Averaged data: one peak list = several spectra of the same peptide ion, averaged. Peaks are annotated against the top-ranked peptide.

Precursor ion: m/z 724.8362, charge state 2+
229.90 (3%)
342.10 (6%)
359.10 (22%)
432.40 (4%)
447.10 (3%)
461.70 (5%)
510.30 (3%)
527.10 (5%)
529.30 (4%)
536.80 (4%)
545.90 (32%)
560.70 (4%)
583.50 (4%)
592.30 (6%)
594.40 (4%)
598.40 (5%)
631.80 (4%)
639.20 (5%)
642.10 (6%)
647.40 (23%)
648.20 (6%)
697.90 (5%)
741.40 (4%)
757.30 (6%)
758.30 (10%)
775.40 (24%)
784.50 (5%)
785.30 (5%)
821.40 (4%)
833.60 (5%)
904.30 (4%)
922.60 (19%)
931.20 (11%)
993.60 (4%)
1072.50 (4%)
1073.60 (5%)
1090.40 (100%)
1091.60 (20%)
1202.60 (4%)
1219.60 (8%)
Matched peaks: y4 432.40 | y6 +TN 647.40 | y7 +Q 775.40 | y8 +F 922.60 | y8^2 461.70 | y9 +A 993.60 | y10 +P 1090.40 | y10^2 545.90 | y11 +E 1219.60 | b2 +ND 229.90 | b3 +E 359.10 | b5 +PA 527.10 | y5-17 529.30 | y7-18 757.30 | y7-17 758.30 | y10-18 1072.50 | y10-17 1073.60 | y11-17 1202.60 | b3-17 342.10 | b5-17 510.30 | b7-18 784.50 | y10 13C 1091.60
Top hit: NDEPAFQTNGEVK
Estimated probability: 99%
Modified residues: none; Molecular formula: C61H93N17O24; Calculated mass: 1447.6579 Da; Share of listed intensity explained: 78%; Source protein: Elongation factor 1 alpha-like protein (hbs1, O74774); Residues: 126-138; Protein's organism: Schizosaccharomyces pombe

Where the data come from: The sample was prepared from Schizosaccharomyces pombe. Fragmentation was carried out by CID. Fragment tolerance: 0.5 m/z.